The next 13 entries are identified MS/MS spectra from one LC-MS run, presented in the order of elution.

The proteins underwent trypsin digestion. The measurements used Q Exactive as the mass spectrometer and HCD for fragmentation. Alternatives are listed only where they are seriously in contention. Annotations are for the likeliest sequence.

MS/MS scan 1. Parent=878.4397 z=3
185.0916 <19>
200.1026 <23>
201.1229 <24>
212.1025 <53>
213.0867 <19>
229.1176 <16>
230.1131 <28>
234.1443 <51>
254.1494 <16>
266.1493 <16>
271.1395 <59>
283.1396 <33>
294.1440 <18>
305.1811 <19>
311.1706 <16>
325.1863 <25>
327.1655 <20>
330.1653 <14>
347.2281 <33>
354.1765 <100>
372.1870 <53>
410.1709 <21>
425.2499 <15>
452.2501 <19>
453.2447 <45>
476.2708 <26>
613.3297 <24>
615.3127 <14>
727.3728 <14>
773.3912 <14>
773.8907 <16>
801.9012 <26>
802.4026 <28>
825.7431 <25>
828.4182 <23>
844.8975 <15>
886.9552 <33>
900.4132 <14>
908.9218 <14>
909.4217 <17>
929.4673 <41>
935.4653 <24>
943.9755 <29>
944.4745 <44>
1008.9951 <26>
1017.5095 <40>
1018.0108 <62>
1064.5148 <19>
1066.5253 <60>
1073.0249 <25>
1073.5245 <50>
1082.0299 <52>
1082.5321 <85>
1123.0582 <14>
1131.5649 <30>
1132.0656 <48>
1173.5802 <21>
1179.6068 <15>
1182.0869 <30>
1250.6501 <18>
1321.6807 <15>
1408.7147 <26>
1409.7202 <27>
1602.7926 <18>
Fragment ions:
234.14 y2 +SK
347.23 y3 +I
476.27 y4 +E
613.33 y5 +H
727.37 y6 +N
828.42 y7 +T
929.47 y8 +T
1066.53 y9 +H
1179.61 y10 +I
1250.65 y11 +A
1321.68 y12 +A
1408.71 y13 +S
773.39 y14²⁺ +H
1602.79 y15 +G
801.90 y15²⁺
886.96 y17²⁺ +GL
943.98 y18²⁺ +N
1017.51 y19²⁺ +F
1082.03 y20²⁺ +E
1131.56 y21²⁺ +V
1182.09 y22²⁺ +T
271.14 b3 +AAQ
372.19 b4 +T
935.47 y18-NH3²⁺
1009.00 y19-NH3²⁺
1073.02 y20-H2O²⁺
1073.52 y20-NH3²⁺
1123.06 y21-NH3²⁺
1173.58 y22-NH3²⁺
354.18 b4-H2O
453.24 b5-H2O
900.41 b9-H2O
200.10 internal AQ
201.12 internal TV
212.10 internal QT-H2O
229.12 internal VE
230.11 internal QT
330.17 internal TVE
773.89 y14²⁺ M+1
802.40 y15²⁺ M+1
944.47 y18²⁺ M+1
1018.01 y19²⁺ M+1
1082.53 y20²⁺ M+1
1132.07 y21²⁺ M+1
1409.72 y13 M+1
Sequences that fit:
#1 AAQTVEFNGLGHSAAIHTTNHEISK: 0.99

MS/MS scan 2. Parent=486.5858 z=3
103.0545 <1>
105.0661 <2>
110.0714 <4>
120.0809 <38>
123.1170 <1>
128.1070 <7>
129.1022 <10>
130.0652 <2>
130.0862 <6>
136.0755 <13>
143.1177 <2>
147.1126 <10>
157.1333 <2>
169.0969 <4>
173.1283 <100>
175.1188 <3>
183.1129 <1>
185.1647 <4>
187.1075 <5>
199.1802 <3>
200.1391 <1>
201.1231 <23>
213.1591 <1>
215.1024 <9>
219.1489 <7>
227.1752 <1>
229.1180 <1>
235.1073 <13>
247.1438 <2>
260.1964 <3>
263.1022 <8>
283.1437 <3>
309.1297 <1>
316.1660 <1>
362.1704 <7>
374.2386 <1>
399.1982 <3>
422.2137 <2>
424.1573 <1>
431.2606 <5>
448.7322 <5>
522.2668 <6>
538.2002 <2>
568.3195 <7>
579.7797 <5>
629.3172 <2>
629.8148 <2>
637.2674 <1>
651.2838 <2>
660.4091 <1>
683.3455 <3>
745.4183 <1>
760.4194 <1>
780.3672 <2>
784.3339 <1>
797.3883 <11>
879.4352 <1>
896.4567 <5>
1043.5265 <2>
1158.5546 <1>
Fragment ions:
147.11 y1 +K
260.20 y2 +I
374.24 y3 +N
431.26 y4 +G
568.32 y5 +H
683.35 y6 +D
797.39 y7 +N
399.20 y7²⁺
896.46 y8 +V
448.73 y8²⁺
1043.53 y9 +F
522.27 y9²⁺
1158.55 y10 +D
579.78 y10²⁺
629.32 y11²⁺ +V
201.12 b2 +SI
129.10 y1-H2O
130.09 y1-NH3
780.37 y7-NH3
879.44 y8-NH3
183.11 b2-H2O
173.13 a2
185.16 internal IV-CO
187.11 internal VD-CO
213.16 internal IV
215.10 internal VD
219.15 internal FV-CO
235.11 internal DF-CO
247.14 internal FV
263.10 internal DF
309.13 internal HGN
362.17 internal VDF
422.21 internal HGNI
424.16 internal NDHG
110.07 Imm-H
120.08 Imm-F
629.81 y11²⁺ M+1
Sequences that fit:
#1 SIVDFVNDHGNIK: 0.99

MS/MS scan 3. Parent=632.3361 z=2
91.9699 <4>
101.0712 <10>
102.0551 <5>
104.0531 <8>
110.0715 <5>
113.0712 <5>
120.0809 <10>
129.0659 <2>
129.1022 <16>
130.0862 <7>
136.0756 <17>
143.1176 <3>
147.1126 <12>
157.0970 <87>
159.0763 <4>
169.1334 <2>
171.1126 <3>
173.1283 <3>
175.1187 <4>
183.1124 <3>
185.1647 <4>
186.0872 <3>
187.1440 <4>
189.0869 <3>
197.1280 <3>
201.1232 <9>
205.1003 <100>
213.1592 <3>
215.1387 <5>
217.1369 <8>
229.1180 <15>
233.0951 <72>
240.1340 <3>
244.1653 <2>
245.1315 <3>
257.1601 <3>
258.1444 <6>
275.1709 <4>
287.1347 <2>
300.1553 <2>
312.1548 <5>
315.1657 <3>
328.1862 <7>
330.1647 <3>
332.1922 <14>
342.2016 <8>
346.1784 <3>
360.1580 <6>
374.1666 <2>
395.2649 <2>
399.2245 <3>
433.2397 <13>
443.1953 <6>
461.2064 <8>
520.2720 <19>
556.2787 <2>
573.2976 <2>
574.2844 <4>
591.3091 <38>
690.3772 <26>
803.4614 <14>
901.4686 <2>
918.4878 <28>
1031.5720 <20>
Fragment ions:
147.11 y1 +K
275.17 y2 +Q
332.19 y3 +G
433.24 y4 +T
520.27 y5 +S
591.31 y6 +A
690.38 y7 +V
803.46 y8 +L
918.49 y9 +D
1031.57 y10 +I
233.10 b2 +TM
346.18 b3 +I
461.21 b4 +D
574.28 b5 +L
129.10 y1-H2O
130.09 y1-NH3
257.16 y2-H2O
258.14 y2-NH3
315.17 y3-NH3
573.30 y6-H2O
901.47 y9-NH3
443.20 b4-H2O
556.28 b5-H2O
205.10 a2
143.12 internal VA-CO
159.08 internal AS
171.11 internal VA
185.16 internal LV-CO
186.09 internal GQ
189.09 internal ST
201.12 internal ID-CO
213.16 internal LV
217.14 internal MI-CO
229.12 internal ID
245.13 internal MI
287.13 internal TGQ
328.19 internal DLV
342.20 internal IDL
360.16 internal MID
374.17 internal STGQ
399.22 internal DLVA
101.07 Imm-Q
104.05 Imm-M
Sequences that fit:
#1 TMIDLVASTGQK: 0.99

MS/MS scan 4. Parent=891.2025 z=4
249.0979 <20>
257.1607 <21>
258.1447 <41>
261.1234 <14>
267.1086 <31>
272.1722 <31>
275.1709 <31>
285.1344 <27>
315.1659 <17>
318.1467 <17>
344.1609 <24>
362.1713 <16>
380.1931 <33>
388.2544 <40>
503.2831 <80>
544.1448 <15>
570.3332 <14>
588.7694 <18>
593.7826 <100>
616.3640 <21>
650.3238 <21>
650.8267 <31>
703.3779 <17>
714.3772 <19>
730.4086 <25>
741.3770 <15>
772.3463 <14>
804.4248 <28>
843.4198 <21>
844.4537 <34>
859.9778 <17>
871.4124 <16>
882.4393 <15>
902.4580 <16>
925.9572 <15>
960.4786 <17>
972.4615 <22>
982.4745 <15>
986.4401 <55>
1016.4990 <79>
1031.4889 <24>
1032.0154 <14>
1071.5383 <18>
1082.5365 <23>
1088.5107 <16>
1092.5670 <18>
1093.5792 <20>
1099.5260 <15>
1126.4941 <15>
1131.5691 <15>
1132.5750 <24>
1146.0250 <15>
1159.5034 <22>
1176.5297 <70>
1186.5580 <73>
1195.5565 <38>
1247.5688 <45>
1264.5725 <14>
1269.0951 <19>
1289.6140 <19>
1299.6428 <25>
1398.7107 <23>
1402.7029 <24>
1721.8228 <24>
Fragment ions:
275.17 y2 +QK
388.25 y3 +L
503.28 y4 +D
616.36 y5 +I
730.41 y6 +N
844.45 y7 +N
1016.50 y9 +GD
1176.53 y10 +C(+57.02)
588.77 y10²⁺
1247.57 y11 +A
1721.82 y15
982.47 y17²⁺ +NK
1032.02 y18²⁺ +V
1082.54 y19²⁺ +T
714.38 b7
843.42 b8 +E
972.46 b9 +E
1071.54 b10 +V
1186.56 b11 +D
593.78 b11²⁺
1299.64 b12 +L
650.32 b12²⁺
1398.71 b13 +V
257.16 y2-H2O
258.14 y2-NH3
1159.50 y10-NH3
741.38 b14-H2O²⁺
1092.57 b20-H2O²⁺
261.12 internal PY
315.17 internal TVN
344.16 internal PYT-H2O
362.17 internal PYT
650.83 b12²⁺ M+1
Sequences that fit:
#1 TVAENKAEEVDLVTVNKPYTIAC(+57.02)GDNNIDLQK: 0.99

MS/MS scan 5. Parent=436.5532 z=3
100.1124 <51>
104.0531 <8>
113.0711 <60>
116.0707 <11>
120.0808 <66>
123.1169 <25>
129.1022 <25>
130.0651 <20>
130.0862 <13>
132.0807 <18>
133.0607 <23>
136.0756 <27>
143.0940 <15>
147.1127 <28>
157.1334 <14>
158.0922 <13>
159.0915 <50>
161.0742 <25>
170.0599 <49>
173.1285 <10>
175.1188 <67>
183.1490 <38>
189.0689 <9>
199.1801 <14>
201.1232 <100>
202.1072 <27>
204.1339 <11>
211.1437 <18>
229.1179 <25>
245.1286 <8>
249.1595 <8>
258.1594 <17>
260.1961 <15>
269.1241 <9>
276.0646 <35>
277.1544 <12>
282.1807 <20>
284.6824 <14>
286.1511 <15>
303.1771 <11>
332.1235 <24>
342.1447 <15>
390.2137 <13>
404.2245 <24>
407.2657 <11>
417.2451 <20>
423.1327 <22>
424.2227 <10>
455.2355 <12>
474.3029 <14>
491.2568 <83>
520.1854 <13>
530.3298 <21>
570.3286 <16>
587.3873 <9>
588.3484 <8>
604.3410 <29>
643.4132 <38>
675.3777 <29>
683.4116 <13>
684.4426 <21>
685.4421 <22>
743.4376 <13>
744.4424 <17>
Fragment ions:
175.12 y1 +R
303.18 y2 +Q
404.22 y3 +T
491.26 y4 +S
604.34 y5 +L
675.38 y6 +A
276.06 b2 +DC(+57.02)
423.13 b3 +F
520.19 b4 +P
158.09 y1-NH3
286.15 y2-NH3
282.18 internal PIA
120.08 Imm-F
Sequences that fit:
#1 DC(+57.02)FPIALSTQR: 0.99

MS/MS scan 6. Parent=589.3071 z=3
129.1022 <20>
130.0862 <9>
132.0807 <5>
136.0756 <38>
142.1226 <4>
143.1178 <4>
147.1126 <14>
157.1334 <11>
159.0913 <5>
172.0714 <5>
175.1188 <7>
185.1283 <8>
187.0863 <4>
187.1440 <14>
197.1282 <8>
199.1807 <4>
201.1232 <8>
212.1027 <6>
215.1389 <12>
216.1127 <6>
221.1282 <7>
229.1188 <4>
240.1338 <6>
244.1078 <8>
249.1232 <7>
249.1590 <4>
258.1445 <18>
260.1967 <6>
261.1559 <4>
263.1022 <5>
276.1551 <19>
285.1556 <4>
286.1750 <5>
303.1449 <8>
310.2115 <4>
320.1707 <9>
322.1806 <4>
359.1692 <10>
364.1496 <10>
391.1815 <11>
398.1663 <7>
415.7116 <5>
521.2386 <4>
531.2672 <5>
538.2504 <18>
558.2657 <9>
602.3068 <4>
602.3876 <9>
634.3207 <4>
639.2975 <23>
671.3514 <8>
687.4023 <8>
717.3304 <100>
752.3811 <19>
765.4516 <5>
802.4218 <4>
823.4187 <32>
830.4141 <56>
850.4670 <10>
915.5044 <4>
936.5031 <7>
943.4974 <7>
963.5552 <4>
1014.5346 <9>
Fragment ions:
147.11 y1 +K
276.16 y2 +E
391.18 y3 +D
538.25 y4 +F
639.30 y5 +T
752.38 y6 +L
823.42 y7 +A
936.50 y8 +I
320.17 b2 +YR
531.27 b4 +PN
602.31 b5 +A
717.33 b6 +D
359.17 b6²⁺
830.41 b7 +I
415.71 b7²⁺
943.50 b8 +I
1014.53 b9 +A
129.10 y1-H2O
130.09 y1-NH3
258.14 y2-H2O
303.14 b2-NH3
802.42 a7
915.50 a8
157.13 internal IA-CO
185.13 internal IA
187.14 internal LT-CO
197.13 internal LT-H2O
201.12 internal DI-CO
212.10 internal PN
215.14 internal LT
221.13 internal TF-CO
229.12 internal DI
249.12 internal TF
263.10 internal FD
286.18 internal ALT
364.15 internal TFD
398.17 internal PNAD
136.08 Imm-Y
Sequences that fit:
#1 YRPNADIIALTFDEK: 0.99

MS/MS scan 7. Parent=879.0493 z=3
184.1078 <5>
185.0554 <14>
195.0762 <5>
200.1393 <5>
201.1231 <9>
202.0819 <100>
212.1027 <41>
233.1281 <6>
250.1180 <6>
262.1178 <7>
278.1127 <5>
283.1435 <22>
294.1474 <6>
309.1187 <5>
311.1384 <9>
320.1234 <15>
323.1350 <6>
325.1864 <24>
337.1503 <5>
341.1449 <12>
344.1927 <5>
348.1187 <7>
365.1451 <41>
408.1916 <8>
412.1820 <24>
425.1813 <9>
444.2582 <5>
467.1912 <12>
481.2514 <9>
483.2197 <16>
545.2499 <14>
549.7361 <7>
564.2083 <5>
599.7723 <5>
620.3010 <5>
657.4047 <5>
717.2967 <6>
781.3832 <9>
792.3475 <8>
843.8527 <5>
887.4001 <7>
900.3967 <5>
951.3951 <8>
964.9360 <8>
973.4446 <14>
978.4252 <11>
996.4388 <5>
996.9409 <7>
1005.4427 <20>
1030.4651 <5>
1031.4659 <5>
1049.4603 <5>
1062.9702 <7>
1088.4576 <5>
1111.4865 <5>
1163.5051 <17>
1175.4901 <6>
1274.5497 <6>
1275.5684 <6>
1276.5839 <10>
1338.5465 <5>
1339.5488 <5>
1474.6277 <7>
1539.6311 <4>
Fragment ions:
294.15 y2 +M(+15.99)K
408.19 y3 +N
545.25 y4 +H
717.30 y6 +GD
951.40 y8 +SF
1088.46 y9 +H
1175.49 y10 +S
1338.55 y11 +Y
1005.44 y17²⁺
1274.55 y21²⁺
202.08 b2 +SN
365.15 b3 +Y
344.19 y3-CH4SO
481.25 y4-CH4SO
887.40 y8-CH4SO
1111.49 y10-CH4SO
1474.63 y13-CH4SO
973.44 y17-CH4SO²⁺
996.44 y17-H2O²⁺
185.06 b2-NH3
348.12 b3-NH3
337.15 a3
320.12 internal FGD
325.19 internal PNL
425.18 internal NYF
996.94 y17-H2O²⁺ M+1
1339.55 y11 M+1
Sequences that fit:
#1 SNYFNPNLFAEYSHSFGDHNM(+15.99)K: 0.99

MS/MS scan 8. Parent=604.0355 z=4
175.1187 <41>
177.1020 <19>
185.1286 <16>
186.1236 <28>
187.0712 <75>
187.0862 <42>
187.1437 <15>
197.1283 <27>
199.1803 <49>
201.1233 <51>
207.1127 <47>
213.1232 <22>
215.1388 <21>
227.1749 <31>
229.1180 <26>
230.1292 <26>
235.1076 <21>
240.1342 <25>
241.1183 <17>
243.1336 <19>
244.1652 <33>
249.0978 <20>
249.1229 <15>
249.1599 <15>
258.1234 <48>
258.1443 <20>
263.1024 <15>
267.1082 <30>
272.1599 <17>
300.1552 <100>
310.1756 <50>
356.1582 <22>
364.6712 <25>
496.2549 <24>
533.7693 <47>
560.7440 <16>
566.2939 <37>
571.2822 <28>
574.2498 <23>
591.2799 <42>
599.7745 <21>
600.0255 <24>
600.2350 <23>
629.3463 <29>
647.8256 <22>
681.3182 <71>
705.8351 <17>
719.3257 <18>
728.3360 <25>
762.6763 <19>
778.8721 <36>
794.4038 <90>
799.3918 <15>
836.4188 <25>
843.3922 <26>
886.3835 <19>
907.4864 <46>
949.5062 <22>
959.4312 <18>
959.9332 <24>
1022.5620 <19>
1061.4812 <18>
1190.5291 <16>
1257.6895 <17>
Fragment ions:
310.18 y2 +YK
496.25 y3 +W
533.77 y8²⁺
647.83 y10²⁺ +ID
778.87 y12²⁺ +FD
843.39 y13²⁺ +E
719.33 y17³⁺
258.14 b2 +KE
591.28 b5 +GFE
728.34 b6 +H
364.67 b6²⁺
959.43 b16²⁺
240.13 b2-H2O
241.12 b2-NH3
574.25 b5-NH3
356.16 b6-NH3²⁺
599.77 precursor-NH3⁴⁺
300.16 internal IDA
600.03 precursor-NH3⁴⁺ M+1
959.93 b16²⁺ M+1
Sequences that fit:
#1 KEGFEHEFDIDALRDDWYK: 0.90

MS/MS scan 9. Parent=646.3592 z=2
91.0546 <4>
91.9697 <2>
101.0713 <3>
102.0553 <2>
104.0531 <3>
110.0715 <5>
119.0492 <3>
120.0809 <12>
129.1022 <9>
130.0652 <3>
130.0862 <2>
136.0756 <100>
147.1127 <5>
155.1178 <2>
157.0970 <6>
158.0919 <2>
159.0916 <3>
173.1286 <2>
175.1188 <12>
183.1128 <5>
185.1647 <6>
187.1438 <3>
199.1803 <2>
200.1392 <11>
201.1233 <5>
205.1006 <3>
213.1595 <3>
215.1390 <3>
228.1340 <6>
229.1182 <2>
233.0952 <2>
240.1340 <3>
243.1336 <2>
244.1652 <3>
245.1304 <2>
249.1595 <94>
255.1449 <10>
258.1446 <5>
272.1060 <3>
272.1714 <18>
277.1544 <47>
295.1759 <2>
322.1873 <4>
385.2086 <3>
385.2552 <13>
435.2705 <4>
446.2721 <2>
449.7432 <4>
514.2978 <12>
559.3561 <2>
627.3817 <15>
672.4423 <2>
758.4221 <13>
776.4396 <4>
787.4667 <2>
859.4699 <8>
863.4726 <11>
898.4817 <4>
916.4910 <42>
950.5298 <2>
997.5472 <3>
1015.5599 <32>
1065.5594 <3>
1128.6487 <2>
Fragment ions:
175.12 y1 +R
272.17 y2 +P
385.26 y3 +I
514.30 y4 +E
627.38 y5 +I
758.42 y6 +M
859.47 y7 +T
916.49 y8 +G
1015.56 y9 +V
1128.65 y10 +L
277.15 b2 +YL
158.09 y1-NH3
255.14 y2-NH3
898.48 y8-H2O
449.74 y8-H2O²⁺
997.55 y9-H2O
249.16 a2
129.10 internal VG-CO
157.10 internal VG
185.16 internal LV-CO
205.10 internal TM-CO
213.16 internal LV
215.14 internal IE-CO
233.10 internal TM
240.13 internal VGT-H2O
243.13 internal IE
245.13 internal MI
258.14 internal VGT
102.06 Imm-E
104.05 Imm-M
136.08 Imm-Y
Sequences that fit:
#1 YLVGTMIEIPR: 0.99

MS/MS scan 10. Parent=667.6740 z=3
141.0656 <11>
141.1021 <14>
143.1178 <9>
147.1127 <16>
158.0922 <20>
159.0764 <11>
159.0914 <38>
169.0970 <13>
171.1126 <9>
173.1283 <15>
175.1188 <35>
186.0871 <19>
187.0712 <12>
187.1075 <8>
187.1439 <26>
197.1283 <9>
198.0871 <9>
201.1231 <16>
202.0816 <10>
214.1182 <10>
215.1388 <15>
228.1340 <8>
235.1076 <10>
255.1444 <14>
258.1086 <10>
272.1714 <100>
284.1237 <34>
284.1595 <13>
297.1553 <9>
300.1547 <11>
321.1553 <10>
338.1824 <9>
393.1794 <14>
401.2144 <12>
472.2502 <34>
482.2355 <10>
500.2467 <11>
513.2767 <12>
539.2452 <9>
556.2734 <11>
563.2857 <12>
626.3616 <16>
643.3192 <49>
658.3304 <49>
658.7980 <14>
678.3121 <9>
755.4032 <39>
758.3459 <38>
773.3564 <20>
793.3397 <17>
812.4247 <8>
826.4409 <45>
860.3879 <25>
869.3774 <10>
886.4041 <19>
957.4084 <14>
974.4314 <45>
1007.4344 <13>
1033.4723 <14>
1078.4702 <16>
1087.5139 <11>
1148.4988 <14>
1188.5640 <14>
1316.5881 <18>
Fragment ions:
175.12 y1 +R
272.17 y2 +P
401.21 y3 +E
472.25 y4 +A
658.33 y5 +W
773.36 y6 +D
860.39 y7 +S
974.43 y8 +N
1087.51 y9 +I
1188.56 y10 +T
159.08 b2 +AS
500.25 b6
158.09 y1-NH3
255.14 y2-NH3
321.16 y5-NH3²⁺
957.41 y8-NH3
141.07 b2-H2O
482.24 b6-H2O
173.13 internal IS-CO
186.09 internal QG
187.14 internal IT-CO
197.13 internal IT-H2O
201.12 internal IS
202.08 internal NS
214.12 internal GGV
215.14 internal IT
228.13 internal IN
159.09 Imm-W
Sequences that fit:
#1 ASQGGVISITINSDWAEPR: 0.99

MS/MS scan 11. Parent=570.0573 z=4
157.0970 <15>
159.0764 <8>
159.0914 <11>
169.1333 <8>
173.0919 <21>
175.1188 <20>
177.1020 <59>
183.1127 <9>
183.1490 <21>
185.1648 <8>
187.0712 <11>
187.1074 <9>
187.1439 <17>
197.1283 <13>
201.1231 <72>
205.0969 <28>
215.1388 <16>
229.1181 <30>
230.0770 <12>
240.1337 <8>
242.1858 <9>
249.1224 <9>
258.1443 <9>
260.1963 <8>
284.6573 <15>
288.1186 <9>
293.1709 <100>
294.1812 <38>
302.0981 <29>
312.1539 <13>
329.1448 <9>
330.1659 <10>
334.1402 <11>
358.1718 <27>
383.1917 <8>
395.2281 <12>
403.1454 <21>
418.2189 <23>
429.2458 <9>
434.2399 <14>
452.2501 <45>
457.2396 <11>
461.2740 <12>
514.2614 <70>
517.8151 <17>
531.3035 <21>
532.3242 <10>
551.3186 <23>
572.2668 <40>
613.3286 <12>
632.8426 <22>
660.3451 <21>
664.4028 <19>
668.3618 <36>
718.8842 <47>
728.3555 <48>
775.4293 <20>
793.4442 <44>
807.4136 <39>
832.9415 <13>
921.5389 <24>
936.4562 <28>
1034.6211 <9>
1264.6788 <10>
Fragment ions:
294.18 y2 +FK
395.23 y3 +T
452.25 y4 +G
551.32 y5 +V
664.40 y6 +L
793.44 y7 +E
921.54 y8 +K
461.27 y8²⁺
1034.62 y9 +L
517.82 y9²⁺
1264.68 y11 +DD
632.84 y11²⁺
668.36 y12²⁺ +A
718.88 y13²⁺ +T
775.43 y14²⁺ +L
832.94 y15²⁺ +D
157.10 b2 +GV
514.26 b5 +KND
613.33 b6 +V
728.36 b7 +D
434.24 y4-H2O
249.12 b5-NH3²⁺
159.08 internal GT
173.09 internal TA
187.07 internal AD
187.14 internal LT-CO
197.13 internal LT-H2O
201.12 internal DL-CO
215.14 internal LT
229.12 internal DL
230.08 internal ND
240.13 internal KE-H2O
242.19 internal LK
258.14 internal KE
288.12 internal TAD
302.10 internal ADD
312.15 internal DLT-H2O
329.14 internal NDV
330.17 internal DLT
358.17 internal KND
403.15 internal TADD
457.24 internal VKND
Sequences that fit:
#1 GVKNDVDLTADDLKELVGTFK: 0.99

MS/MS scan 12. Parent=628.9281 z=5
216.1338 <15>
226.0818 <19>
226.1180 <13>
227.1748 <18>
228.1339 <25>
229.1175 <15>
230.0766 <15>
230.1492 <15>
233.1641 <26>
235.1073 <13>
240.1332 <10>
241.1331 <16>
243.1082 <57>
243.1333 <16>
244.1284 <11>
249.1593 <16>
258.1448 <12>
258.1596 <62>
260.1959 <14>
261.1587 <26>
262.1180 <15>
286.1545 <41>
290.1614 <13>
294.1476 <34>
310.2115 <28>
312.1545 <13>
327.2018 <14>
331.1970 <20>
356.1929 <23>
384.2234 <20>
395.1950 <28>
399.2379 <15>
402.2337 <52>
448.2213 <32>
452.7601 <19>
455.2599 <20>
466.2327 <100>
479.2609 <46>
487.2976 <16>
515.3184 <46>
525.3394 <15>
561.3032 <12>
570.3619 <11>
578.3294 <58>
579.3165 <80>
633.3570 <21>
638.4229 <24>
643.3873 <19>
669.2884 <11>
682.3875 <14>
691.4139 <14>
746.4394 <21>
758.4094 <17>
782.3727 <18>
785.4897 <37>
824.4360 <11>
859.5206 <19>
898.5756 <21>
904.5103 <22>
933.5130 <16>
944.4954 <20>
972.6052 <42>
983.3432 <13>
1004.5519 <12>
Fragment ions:
294.15 y2 +M(+15.99)K
395.20 y3 +T
466.23 y4 +A
579.32 y5 +I
290.16 y5²⁺
525.34 b5
638.42 b6 +I
785.49 b7 +F
898.58 b8 +L
230.15 y2-CH4SO
331.20 y3-CH4SO
402.23 y4-CH4SO
448.22 y4-H2O
515.32 y5-CH4SO
561.30 y5-H2O
310.21 internal PVI
327.20 internal LVN
356.19 internal NQL
455.26 internal LVNQ
570.36 internal PVIFL
Sequences that fit:
#1 LSKPVIFLVNQLDSDKC(+57.02)DFDNLIATM(+15.99)K: 0.90

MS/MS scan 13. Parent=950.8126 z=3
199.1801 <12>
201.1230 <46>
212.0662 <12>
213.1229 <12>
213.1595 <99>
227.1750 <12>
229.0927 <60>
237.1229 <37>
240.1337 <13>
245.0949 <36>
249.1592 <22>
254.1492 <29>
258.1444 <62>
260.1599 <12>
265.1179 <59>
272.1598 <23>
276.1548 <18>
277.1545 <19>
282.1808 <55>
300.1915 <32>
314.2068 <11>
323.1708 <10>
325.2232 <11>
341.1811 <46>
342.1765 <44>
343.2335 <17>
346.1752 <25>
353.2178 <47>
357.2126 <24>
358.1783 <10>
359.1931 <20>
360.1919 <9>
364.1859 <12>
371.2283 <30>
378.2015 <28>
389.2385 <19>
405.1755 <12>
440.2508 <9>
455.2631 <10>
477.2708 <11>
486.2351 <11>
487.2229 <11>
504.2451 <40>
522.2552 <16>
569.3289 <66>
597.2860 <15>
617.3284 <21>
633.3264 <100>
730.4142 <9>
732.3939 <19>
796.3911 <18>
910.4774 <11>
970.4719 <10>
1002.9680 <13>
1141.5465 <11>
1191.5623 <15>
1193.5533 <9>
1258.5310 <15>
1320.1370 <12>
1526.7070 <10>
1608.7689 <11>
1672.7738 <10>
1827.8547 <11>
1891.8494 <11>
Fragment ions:
276.15 y2 +EK
389.24 y3 +I
633.33 y5 +PM(+15.99)
796.39 y6 +Y
1672.77 y13
213.16 b2 +VI
300.19 b3 +S
371.23 b4 +A
258.14 y2-H2O
569.33 y5-CH4SO
732.39 y6-CH4SO
1608.77 y13-CH4SO
282.18 b3-H2O
353.22 b4-H2O
343.23 a4
254.15 internal ISA-H2O
272.16 internal ISA
314.21 internal IIS
346.18 internal VTY-H2O
358.18 internal PM(+15.99)I
359.19 internal SAVT
360.19 internal TYI-H2O
364.19 internal VTY
378.20 internal TYI
477.27 internal VTYI
487.22 internal PM(+15.99)IE
Sequences that fit:
#1 VISAVTYIISMFEDDKELYPM(+15.99)IEK: 0.90